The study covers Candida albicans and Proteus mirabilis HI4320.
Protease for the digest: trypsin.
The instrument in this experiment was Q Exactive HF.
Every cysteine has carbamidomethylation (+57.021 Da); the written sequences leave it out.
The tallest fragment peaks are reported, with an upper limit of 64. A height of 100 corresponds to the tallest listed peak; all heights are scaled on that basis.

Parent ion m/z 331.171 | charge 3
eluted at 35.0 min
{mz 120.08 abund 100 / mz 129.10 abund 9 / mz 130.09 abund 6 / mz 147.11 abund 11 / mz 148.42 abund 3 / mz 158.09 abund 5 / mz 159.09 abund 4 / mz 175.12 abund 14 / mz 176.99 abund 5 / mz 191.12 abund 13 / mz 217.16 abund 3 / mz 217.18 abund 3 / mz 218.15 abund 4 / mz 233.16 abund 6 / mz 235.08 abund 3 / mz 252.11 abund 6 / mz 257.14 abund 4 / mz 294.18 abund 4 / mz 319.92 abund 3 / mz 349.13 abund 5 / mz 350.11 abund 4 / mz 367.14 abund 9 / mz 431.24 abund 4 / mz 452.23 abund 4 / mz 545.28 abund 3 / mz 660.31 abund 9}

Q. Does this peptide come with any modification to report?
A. Nope.

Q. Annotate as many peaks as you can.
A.
- y1, 147.11
- y2, 294.18
- y3, 431.24
- y4, 545.28
- y5, 660.31
- y1-H2O, 129.10
- y1-NH3, 130.09
- y7-NH3^2+, 452.23
- a2, 191.12
- internal-NH, 252.11
- internal-DNH, 367.14
- immonium F, 120.08

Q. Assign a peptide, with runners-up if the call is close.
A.
* AFIDNHFK [high]

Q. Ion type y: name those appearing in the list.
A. y1, y2, y3, y4 and y5.

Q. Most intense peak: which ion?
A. m/z 120.08 is due to immonium F, that is, the immonium ion of phenylalanine.